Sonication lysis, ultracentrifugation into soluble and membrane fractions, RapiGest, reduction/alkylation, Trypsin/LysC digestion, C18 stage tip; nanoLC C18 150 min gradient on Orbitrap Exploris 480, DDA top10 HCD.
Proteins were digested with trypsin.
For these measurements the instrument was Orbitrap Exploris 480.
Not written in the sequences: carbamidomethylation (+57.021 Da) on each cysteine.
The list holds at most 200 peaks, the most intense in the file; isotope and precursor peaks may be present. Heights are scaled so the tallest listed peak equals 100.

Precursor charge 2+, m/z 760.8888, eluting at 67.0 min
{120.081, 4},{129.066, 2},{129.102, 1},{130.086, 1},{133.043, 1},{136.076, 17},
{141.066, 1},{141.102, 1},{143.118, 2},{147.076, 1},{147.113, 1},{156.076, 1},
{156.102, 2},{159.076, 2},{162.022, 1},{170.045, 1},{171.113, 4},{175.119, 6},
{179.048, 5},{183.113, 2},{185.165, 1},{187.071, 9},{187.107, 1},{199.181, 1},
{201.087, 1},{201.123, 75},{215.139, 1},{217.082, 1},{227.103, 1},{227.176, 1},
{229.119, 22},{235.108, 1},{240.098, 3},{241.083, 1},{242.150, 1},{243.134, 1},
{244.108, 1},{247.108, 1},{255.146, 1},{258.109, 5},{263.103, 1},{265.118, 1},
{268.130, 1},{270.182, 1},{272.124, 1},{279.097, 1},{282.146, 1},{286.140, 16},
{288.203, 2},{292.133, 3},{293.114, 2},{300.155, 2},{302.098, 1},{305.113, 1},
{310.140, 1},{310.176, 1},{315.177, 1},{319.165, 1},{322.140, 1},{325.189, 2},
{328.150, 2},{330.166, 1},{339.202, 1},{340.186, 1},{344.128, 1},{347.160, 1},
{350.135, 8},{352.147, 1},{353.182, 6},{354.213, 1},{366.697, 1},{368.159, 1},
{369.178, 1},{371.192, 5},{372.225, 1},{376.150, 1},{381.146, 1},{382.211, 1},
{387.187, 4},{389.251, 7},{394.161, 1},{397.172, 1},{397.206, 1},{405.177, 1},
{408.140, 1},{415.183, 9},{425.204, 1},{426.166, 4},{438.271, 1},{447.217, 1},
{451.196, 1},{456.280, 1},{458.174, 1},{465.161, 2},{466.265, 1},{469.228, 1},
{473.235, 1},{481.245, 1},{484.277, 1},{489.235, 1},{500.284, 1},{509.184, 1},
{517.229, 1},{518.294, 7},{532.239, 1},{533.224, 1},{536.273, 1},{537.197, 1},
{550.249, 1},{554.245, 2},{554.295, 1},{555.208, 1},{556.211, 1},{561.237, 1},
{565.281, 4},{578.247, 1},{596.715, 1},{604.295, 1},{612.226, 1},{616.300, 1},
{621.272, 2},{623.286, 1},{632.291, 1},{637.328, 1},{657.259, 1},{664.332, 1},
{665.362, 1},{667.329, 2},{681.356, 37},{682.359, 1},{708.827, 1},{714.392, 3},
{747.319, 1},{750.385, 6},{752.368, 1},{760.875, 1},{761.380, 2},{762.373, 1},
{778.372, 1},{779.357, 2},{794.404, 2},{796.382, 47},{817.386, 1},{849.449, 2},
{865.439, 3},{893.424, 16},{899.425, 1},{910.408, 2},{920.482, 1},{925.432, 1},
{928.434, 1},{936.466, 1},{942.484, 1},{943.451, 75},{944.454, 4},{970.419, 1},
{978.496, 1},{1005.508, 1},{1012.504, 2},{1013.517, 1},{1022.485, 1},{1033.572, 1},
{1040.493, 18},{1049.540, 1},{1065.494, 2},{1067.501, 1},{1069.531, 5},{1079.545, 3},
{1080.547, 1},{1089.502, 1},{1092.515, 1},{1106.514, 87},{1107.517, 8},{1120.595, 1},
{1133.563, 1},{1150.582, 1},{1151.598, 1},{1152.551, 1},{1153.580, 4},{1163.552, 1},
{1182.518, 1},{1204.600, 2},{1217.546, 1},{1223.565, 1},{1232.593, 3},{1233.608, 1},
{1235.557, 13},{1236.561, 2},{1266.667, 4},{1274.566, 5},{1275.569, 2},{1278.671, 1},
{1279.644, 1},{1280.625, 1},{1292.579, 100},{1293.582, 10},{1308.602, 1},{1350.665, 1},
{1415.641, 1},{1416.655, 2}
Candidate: AVAEATEVPMDFLK
Assignment confidence: low, 55%
Other possibilities: none
Observed mass: 1519.763 Da
Identified fragments: 120.081 immonium F; 129.102 y1-H2O; 130.086 y1-NH3; 143.118 a2; 147.113 y1; 171.113 b2; 242.150 b3; 353.182 b4-H2O; 371.192 b4; 750.385 y6; 752.368 precursor-NH3++; 849.449 y7; 978.496 y8; 1079.545 y9; 1080.547 y9 isotope; 1133.563 y10-NH3; 1150.582 y10; 1350.665 y12